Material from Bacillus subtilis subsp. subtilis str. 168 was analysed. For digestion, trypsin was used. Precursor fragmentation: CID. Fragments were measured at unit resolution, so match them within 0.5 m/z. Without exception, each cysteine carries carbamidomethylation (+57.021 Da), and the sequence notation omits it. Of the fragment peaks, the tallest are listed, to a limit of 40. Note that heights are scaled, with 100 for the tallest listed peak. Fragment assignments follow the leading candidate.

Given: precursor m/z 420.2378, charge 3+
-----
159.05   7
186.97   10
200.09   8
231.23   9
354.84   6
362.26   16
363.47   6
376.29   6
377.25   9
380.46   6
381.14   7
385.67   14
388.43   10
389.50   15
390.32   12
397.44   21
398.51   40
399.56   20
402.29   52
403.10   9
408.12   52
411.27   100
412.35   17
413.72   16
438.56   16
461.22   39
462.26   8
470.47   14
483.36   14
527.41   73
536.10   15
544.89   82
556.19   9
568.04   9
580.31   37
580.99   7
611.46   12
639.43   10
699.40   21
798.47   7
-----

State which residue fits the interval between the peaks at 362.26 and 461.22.
Gap: 98.96 | Match: valine (V) | Residue mass: 99.07

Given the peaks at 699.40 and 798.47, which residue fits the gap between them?
Delta = 99.07; match: valine (V) (residue mass 99.07).

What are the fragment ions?
y4^2	231.23
y3	362.26
b4-18	380.46
b4-17	381.14
b4	398.51
y4	461.22
y4 M+1	462.26
y10^2	544.89
y11^2	580.31
b7	699.40
b8	798.47

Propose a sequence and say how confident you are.
VAVKDEGVVSQK (very high)

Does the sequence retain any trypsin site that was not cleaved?
Number missed: 1, directly after K4.

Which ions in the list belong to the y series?
y3, y4, y10 and y11.